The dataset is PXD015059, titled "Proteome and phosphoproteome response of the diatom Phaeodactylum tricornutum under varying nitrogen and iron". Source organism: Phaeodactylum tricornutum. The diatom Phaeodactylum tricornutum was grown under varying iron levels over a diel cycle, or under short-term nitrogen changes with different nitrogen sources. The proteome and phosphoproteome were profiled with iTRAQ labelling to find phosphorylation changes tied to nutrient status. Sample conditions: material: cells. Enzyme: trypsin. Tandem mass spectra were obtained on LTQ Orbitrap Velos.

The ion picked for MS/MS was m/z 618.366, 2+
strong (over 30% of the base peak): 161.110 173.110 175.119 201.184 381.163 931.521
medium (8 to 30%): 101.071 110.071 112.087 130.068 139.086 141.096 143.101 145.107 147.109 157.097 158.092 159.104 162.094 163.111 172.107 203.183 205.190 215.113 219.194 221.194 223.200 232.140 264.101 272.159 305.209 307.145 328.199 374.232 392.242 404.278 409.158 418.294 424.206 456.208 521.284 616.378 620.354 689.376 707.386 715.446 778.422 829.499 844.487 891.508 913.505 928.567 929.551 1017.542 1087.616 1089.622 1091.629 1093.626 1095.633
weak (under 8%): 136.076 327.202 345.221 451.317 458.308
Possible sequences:
1. [+304.2054]-SEVSALLGR (confidence 99%)
Modifications: an iTRAQ 8-plex tag on the N-terminus | Monoisotopic mass: 1234.7188 Da | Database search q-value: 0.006 | Source protein: ATP synthase subunit beta, chloroplastic (atpB, A0T0D2) | Position in protein: 267-275
Fragment matches: {"Imm-R-17": 112.087, "y1-17": 158.092, "y1": 175.119, "y2-17": 215.113, "y2": 232.140, "int(SAL)": 272.159, "y3-17": 328.199, "y3": 345.221, "b1": 392.242, "y4": 458.308, "b2": 521.284, "y6": 616.378, "b3": 620.354, "b4-18": 689.376, "b4": 707.386, "y7": 715.446, "b5": 778.422, "y8": 844.487, "b6": 891.508}